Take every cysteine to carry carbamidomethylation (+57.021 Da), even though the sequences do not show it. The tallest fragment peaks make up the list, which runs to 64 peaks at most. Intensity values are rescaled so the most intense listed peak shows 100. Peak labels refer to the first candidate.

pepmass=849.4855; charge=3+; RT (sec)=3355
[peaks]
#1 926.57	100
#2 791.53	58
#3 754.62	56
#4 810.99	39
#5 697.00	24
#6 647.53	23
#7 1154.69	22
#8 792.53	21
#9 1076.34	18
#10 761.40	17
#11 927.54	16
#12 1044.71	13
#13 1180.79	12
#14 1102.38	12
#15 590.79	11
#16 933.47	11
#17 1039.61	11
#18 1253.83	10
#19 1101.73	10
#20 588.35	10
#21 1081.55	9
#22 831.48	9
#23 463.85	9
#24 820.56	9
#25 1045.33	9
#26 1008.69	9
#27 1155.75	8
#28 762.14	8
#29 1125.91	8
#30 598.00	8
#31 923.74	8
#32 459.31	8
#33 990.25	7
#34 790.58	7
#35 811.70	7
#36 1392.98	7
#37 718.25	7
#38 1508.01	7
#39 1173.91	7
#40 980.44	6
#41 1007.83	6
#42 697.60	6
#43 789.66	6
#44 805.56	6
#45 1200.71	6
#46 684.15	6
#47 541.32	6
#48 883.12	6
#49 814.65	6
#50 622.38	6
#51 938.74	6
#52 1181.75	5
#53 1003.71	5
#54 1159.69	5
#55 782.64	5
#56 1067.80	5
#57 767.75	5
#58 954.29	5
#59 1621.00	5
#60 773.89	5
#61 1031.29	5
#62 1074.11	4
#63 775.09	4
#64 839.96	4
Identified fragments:
459.31 y4
463.85 y8^2
588.35 y5
590.79 b11^2
647.53 b12^2
684.15 y12^2
697.00 b13^2
754.62 b14^2
810.99 b15^2
831.48 y15-18^2
926.57 y8
927.54 y8 M+1
980.44 b18^2
1039.61 y9
1044.71 b19^2
1081.55 b10
1101.73 b20^2
1154.69 y10
1155.75 y10 M+1
1180.79 b11
1181.75 b11 M+1
1200.71 b22^2
1253.83 y11
1392.98 b13
1508.01 b14
1621.00 b15
Peptide call: LIAQKELADVVLVDIPQLENPTK (confidence 0.99)
PTMs: none; Monoisotopic mass: 2545.4367 Da; Share of listed intensity explained: 57%; Protein: Malate dehydrogenase (mdh, P49814); Taxon: Bacillus subtilis; Observed mass: 2545.435 Da; Order not fixed by the main ion series: L1-V10, P16-L18, P21-T22

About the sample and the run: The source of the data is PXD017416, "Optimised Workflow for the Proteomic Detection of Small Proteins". The material is from Bacillus subtilis subsp. subtilis str. 168. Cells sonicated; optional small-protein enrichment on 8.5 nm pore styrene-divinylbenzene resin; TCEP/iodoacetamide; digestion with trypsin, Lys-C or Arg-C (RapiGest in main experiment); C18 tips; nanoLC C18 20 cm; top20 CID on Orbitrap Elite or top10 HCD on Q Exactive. Sample conditions: strain: 168 trp+; material: cells (intracellular proteins); extract: Arg-C digest; method: LTQ Orbitrap Elite, CID. The digest was prepared with trypsin. These are CID spectra. The fragment scans are low resolution (about ±0.5 m/z).